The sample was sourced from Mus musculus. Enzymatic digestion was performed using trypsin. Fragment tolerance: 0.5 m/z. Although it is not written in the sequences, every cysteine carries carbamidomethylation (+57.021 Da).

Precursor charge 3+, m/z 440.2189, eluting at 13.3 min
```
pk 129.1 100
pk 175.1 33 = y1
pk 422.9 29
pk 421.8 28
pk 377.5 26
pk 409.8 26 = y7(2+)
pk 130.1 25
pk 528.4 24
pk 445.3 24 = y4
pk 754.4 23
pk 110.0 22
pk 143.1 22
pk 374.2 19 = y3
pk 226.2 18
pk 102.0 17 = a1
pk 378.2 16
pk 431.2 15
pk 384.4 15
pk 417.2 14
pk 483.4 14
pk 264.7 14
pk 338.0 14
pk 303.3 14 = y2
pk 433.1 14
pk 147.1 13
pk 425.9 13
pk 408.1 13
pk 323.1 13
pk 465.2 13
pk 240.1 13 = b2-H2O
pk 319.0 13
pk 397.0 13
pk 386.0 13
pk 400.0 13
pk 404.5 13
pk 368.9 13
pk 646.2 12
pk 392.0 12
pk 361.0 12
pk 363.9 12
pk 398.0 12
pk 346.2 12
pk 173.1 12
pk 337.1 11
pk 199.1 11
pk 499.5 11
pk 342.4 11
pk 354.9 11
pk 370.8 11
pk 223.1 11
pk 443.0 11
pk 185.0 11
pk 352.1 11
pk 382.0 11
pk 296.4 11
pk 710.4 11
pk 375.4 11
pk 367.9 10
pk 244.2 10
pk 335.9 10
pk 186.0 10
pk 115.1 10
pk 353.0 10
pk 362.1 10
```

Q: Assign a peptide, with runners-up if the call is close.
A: EKNEPEM[Oxidation]AAKR
ID confidence: 99%

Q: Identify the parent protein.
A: Alpha-2-macroglobulin receptor-associated protein (Lrpap1, P55302), residues 41 to 51.